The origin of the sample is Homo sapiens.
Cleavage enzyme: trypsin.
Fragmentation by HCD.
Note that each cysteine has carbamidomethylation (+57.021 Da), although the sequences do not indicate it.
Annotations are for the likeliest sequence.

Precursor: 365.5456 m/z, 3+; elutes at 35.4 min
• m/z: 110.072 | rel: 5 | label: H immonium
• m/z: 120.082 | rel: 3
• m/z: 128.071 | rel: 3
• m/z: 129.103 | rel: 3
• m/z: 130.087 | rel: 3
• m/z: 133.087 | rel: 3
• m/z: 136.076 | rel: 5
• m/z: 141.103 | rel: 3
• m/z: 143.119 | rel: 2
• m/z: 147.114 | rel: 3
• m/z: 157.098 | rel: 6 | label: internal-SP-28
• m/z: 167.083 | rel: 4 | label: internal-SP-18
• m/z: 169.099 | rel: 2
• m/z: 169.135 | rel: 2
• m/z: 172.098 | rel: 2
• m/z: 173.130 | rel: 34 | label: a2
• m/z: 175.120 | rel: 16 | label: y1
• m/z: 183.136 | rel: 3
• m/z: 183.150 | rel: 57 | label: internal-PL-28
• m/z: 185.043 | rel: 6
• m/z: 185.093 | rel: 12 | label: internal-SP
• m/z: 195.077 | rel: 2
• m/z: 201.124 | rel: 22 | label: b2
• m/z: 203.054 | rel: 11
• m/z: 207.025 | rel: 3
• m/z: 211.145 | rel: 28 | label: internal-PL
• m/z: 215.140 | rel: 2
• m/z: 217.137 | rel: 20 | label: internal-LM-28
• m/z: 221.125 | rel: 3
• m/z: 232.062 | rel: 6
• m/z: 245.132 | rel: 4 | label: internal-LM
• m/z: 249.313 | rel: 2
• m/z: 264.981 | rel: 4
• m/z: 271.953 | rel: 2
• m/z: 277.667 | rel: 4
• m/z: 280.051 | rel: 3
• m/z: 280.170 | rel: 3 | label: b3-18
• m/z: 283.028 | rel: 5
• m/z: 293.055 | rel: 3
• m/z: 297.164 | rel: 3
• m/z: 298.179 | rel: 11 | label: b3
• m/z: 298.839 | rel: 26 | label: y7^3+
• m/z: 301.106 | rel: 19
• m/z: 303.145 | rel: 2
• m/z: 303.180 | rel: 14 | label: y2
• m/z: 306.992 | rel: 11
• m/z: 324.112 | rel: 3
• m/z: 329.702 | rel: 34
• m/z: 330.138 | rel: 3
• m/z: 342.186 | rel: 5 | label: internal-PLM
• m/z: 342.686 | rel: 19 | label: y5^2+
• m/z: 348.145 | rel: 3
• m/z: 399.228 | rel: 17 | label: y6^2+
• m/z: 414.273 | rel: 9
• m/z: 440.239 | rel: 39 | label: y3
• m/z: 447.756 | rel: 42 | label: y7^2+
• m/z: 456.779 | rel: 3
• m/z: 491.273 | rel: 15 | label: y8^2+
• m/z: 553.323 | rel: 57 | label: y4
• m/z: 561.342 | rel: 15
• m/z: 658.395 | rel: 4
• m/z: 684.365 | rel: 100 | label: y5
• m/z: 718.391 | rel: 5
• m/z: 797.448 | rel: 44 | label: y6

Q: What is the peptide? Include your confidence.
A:
* ISPLMLHQR (very high)